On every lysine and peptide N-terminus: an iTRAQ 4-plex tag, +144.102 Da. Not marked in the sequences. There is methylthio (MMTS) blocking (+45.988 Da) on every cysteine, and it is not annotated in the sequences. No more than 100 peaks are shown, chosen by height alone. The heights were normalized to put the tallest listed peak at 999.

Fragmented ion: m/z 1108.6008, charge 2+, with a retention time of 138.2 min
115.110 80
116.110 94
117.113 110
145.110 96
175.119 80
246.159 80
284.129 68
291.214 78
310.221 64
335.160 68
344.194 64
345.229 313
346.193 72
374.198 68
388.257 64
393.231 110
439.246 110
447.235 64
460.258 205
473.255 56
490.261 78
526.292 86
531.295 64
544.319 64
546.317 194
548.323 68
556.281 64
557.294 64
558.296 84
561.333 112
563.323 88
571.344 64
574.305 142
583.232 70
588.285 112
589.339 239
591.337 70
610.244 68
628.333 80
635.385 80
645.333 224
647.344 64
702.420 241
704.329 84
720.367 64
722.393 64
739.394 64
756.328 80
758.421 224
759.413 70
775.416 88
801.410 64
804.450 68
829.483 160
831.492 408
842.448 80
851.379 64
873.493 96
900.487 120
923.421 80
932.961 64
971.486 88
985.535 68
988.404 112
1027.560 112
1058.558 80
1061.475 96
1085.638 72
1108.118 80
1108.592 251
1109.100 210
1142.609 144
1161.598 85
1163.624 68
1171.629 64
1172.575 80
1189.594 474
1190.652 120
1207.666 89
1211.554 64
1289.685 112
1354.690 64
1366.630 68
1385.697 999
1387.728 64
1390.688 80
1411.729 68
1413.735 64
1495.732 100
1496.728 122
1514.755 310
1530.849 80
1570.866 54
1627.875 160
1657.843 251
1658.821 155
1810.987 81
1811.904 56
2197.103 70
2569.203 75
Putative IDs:
- TFPVLEPVPVSPYADDGLR: 99%
Mods: only the fixed ones | Chemical formula: C100[13C]3H158N23[15N]O30 | Backbone bonds with an ion: 10 of 18 | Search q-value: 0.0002 | Protein: NADH-quinone oxidoreductase (DN052_09460, A0A2W1KE82) | Location: 664-682 | Organism: Acidithiobacillus ferrooxidans | Observed mass: 2215.187 Da | Stretches of unproven order: P3-V4, P7-V8, P9-Y13, A14-D15, G17-L18
Interpreted peaks: 115.110 reporter, 116.110 reporter, 117.113 reporter, 145.110 tag ion, 175.119 y1, 246.159 b1, 345.229 y3, 393.231 b2, 460.258 y4, 571.344 b4-H2O, 589.339 b4, 702.420 b5, 831.492 b6, 1108.592 parent^2+, 1109.100 parent^2+ isotope, 1172.575 y11-NH3, 1189.594 y11, 1385.697 y13, 1496.728 y14-H2O, 1514.755 y14, 1570.866 b13

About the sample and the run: organism=Acidithiobacillus ferrooxidans ATCC 53993. Recorded for this sample: strain: ATCC 53993; material: cells; itraq mix: control (114), adapted to 100 mM CdSO4 (115), 60 min shock in 75 mM CdSO4 (116). Digestion was done with trypsin. The data come from TripleTOF 5600.